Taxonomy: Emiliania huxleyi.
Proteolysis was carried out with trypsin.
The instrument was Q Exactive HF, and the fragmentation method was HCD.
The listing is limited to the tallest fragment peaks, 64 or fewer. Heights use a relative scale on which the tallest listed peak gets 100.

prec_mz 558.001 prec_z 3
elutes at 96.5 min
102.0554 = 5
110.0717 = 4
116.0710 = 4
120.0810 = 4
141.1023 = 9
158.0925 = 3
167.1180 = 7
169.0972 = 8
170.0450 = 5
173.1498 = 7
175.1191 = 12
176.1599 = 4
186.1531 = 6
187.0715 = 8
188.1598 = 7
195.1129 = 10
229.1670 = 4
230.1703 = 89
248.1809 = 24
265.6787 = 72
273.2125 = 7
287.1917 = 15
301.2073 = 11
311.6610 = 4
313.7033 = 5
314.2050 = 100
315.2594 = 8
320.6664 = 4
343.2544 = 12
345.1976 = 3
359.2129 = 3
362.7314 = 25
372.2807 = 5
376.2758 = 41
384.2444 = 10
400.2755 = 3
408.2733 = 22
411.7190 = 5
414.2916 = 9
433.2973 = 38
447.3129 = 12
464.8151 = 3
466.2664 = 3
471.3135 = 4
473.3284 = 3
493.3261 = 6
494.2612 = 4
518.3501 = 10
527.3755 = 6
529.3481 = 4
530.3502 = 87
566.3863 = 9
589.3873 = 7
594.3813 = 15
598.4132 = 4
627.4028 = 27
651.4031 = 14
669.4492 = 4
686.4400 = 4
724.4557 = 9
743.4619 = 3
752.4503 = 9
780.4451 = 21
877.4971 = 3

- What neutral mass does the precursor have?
  Evaluating 3 × (m/z − 1.00728) gives 1670.981 Da.

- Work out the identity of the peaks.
  102.0554 -> Imm-E | 141.1023 -> PA-CO internal | 167.1180 -> PP-CO internal | 169.0972 -> PA internal | 187.0715 -> GE internal | 195.1129 -> PP internal | 230.1703 -> cleaved tag | 265.6787 -> y3^2+ | 287.1917 -> b1 | 314.2050 -> y4^2+ | 362.7314 -> y5^2+ | 376.2758 -> y1 | 384.2444 -> b2 | 433.2973 -> y2 | 494.2612 -> PPLGE internal | 530.3502 -> y3 | 566.3863 -> a4 | 594.3813 -> b4 | 627.4028 -> y4 | 651.4031 -> b5 | 724.4557 -> y5 | 752.4503 -> a6 | 780.4451 -> b6 | 877.4971 -> b7

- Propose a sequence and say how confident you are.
  (tmt)-GPPLGEPAPPPGK(tmt) (confidence 99%)
Likely also present: (tmt)-IK(tmt)DLGPAAAK(tmt) [z=3] - 447.3129 -> y2 | 518.3501 -> y3 | 589.3873 -> y4 | 686.4400 -> y5 | 743.4619 -> y6